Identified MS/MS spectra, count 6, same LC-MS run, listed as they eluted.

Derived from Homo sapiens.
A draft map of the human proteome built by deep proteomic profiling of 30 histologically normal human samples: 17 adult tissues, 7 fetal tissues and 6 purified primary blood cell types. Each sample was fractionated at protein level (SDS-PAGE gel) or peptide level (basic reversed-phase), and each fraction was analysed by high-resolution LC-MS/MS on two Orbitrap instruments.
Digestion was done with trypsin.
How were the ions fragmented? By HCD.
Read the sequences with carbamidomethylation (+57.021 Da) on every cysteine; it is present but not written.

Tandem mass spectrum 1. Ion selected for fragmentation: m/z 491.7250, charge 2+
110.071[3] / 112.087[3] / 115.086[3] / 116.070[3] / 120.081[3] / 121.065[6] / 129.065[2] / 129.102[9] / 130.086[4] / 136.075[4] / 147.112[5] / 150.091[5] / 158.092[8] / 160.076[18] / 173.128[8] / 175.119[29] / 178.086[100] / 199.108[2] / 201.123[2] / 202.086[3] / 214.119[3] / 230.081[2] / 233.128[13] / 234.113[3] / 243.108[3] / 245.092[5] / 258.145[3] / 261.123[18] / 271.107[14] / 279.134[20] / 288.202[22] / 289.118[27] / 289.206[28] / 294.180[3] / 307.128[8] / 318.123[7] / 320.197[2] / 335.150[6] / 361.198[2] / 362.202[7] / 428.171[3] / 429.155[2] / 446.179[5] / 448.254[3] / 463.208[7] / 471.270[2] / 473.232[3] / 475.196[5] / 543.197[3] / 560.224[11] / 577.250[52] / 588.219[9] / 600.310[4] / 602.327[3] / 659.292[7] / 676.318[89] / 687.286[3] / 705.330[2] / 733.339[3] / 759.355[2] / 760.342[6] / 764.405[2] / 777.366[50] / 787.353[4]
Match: [Acetyl]-YTVNQCR
Reliability: almost certain, 99%
Other candidates: -
Formula: C40H63N13O14S
Error: +1.7 ppm
From protein: Ceruloplasmin (CP, P00450)
Position in protein: 713-719
Protein's organism: Homo sapiens
Fragment matches:
178.086	a1+
676.318	y5+
577.250	y4+
777.366	y6+
175.119	y1+
289.118	b2-H2O+
279.134	a2+
560.224	y4-NH3+
158.092	y1-NH3+
173.128	int(TV-CO)
307.128	b2+
463.208	y3+
318.123	y2-NH3+
659.292	y5-NH3+
335.150	y2+
760.342	y6-NH3+
446.179	y3-NH3+
136.075	imm Y
243.108	int(NQ)
214.119	int(VN)
112.087	imm R-NH3
759.355	y6-H2O+
201.123	int(TV)

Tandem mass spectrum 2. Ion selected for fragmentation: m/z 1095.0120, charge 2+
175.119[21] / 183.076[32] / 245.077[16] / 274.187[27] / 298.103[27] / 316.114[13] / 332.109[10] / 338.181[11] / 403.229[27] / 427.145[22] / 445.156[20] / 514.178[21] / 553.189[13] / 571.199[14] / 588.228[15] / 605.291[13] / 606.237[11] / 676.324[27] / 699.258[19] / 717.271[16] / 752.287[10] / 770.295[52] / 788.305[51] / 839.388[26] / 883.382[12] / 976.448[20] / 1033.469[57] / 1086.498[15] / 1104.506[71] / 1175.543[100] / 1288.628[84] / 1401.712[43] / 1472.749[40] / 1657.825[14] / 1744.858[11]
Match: [Acetyl]-SADESGQALLAAGHYASDEVR
Reliability: almost certain, 99%
Other candidates: -
Formula: C91H141N27O36
Error: +2.8 ppm
From protein: Spectrin alpha chain, non-erythrocytic 1 (SPTAN1, Q13813)
Position in protein: 419-439
Protein's organism: Homo sapiens
Fragment matches:
1175.543	y11+
1288.628	y12+
1104.506	y10+
1033.469	y9+
770.295	b8-H2O+
788.305	b8+
1401.712	y13+
1472.749	y14+
183.076	b2-H2O+
676.324	y6+
298.103	b3-H2O+
403.229	y3+
274.187	y2+
839.388	y7+
427.145	b4-H2O+
175.119	y1+
514.178	b5-H2O+
445.156	b4+
976.448	y8+
699.258	b7-H2O+
245.077	int(DE)
717.271	b7+
1086.498	precursor-NH3++
571.199	b6-H2O+
1657.825	y16+
316.114	b3+
605.291	y5+
883.382	b9-H2O+
1744.858	y17+
332.109	int(DES)

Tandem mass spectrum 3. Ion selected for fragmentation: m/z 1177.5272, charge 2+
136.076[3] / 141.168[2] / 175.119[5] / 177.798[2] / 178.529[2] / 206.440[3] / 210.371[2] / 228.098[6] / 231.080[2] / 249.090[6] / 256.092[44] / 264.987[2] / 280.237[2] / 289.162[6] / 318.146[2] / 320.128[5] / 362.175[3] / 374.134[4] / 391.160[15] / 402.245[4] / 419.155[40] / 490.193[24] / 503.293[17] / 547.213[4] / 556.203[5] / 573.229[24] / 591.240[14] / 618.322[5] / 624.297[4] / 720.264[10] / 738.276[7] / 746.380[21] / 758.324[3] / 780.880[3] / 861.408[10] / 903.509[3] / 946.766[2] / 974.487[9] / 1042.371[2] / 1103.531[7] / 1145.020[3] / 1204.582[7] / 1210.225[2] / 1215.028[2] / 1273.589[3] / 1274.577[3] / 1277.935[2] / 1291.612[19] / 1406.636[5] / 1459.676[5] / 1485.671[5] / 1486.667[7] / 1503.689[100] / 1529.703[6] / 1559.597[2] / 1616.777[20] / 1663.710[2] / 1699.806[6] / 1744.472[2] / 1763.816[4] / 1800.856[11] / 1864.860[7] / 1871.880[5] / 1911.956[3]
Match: [Acetyl]-NDYATMLPDSTEIDQDTINR
Reliability: almost certain, 99%
Other candidates: -
Formula: C97H152N26O40S
Error: +0.8 ppm
From protein: Collagen alpha-2(VI) chain (COL6A2, P12110)
Position in protein: 214-233
Protein's organism: Homo sapiens
Fragment matches:
1503.689	y13+
746.380	y6+
1616.777	y14+
1291.612	y11+
503.293	y4+
720.264	b6-H2O+
861.408	y7+
974.487	y8+
1103.531	y9+
1204.582	y10+
1486.667	y13-NH3+
738.276	b6+
289.162	y2+
618.322	y5+
1406.636	y12+
175.119	y1+
1485.671	y13-H2O+
402.245	y3+
1273.589	y11-H2O+
136.076	imm Y
1274.577	y11-NH3+

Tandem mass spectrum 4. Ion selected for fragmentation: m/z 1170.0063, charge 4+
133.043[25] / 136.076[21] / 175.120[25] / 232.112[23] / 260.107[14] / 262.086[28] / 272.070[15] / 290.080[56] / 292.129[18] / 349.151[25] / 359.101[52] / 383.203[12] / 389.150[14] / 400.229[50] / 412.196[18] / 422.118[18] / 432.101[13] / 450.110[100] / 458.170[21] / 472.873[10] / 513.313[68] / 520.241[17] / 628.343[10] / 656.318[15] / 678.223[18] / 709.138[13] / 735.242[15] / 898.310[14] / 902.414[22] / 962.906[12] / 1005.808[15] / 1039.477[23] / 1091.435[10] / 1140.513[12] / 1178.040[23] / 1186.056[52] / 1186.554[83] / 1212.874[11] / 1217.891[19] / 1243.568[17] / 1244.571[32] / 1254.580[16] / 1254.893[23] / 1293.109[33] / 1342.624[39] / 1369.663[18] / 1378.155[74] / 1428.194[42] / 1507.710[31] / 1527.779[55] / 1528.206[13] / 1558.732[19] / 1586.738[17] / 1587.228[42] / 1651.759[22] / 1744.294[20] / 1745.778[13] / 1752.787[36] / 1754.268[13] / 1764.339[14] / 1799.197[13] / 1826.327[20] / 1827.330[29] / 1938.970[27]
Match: CECVEGYQFSDEGTCVAVVDQRPINYCETGLHNCDIPQR at M+1
Reliability: highly likely, 85%
Other candidates: -
Formula: C193H295N57O69S5
From protein: Nidogen-1 (NID1, P14543)
Position in protein: 736-774
Protein's organism: Homo sapiens
Fragment matches:
450.110	b3+
1186.554	y19++ iso1
1378.155	y23++
513.313	y4+
290.080	b2+
1186.056	y19++
400.229	y3+
1587.228	y27++ iso1
1342.624	y22++
1293.109	y21++
1507.710	y25++
262.086	a2+
349.151	int(GYQ)
133.043	a1+
175.120	y1+
232.112	int(CV-CO)
1039.477	y8+
902.414	y7+
136.076	imm Y
292.129	int(YQ)
678.223	b5+
422.118	a3+
520.241	y8++
1243.568	y20++
1586.738	y27++
272.070	b2-H2O+
735.242	b6+
260.107	int(CV)
898.310	b7+
389.150	int(ECV)
432.101	b3-H2O+
383.203	y3-NH3+
628.343	y5+

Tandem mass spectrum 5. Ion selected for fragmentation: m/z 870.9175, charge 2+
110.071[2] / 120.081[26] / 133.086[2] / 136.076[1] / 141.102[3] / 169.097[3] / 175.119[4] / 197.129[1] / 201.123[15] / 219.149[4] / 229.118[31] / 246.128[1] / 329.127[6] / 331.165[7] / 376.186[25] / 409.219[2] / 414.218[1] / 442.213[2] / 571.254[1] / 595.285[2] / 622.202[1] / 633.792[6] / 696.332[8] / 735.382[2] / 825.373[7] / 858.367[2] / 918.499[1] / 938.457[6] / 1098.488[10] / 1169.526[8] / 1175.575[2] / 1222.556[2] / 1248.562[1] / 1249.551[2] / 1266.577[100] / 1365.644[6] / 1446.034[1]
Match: DLFVPACLETGEYAR
Reliability: almost certain, 99%
Other candidates: -
Formula: C77H117N19O25S
Error: +0.9 ppm
From protein: Thyroglobulin (TG, P01266)
Position in protein: 1102-1116
Protein's organism: Homo sapiens
Fragment matches:
1266.577	y11+
229.118	b2+
120.081	imm F
376.186	b3+
201.123	a2+
1098.488	y9+
696.332	y6+
1169.526	y10+
825.373	y7+
1365.644	y12+
633.792	y11++
938.457	y8+
329.127	int(PAC)
175.119	y1+
169.097	int(PA)
141.102	int(PA-CO)
595.285	y5+
1249.551	y11-NH3+
442.213	int(PACL)
409.219	y3+
136.076	imm Y
197.129	int(VP)
571.254	int(PACLE)
1248.562	y11-H2O+

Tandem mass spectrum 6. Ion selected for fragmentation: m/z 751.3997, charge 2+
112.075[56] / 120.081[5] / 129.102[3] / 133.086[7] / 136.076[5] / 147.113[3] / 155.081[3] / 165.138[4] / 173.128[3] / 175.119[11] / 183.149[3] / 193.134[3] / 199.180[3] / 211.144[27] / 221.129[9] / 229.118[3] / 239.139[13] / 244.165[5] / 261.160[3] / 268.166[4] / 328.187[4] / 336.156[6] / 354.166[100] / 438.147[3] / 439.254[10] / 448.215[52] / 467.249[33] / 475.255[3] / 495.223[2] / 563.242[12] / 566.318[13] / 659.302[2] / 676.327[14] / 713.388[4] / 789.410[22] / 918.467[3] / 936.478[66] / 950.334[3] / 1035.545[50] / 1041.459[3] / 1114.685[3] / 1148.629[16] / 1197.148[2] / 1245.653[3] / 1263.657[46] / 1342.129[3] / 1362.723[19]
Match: [Acetyl]-PVDIVFLLDGSER
Reliability: almost certain, 99%
Other candidates: -
Formula: C68H108N16O22
Error: +1.6 ppm
From protein: Collagen alpha-2(VI) chain (COL6A2, P12110)
Position in protein: 831-843
Protein's organism: Homo sapiens
Fragment matches:
354.166	b3+
936.478	y8+
112.075	a1+
448.215	y4+
1035.545	y9+
1263.657	y11+
467.249	b4+
211.144	a2+
789.410	y7+
1362.723	y12+
1148.629	y10+
676.327	y6+
566.318	b5+
239.139	b2+
563.242	y5+
175.119	y1+
439.254	a4+
221.129	b2-H2O+
336.156	b3-H2O+
120.081	imm F
328.187	int(VDI)
713.388	b6+
261.160	int(FL)
475.255	int(DIVF)
918.467	y8-H2O+
1245.653	y11-H2O+
229.118	int(DI)
659.302	y6-NH3+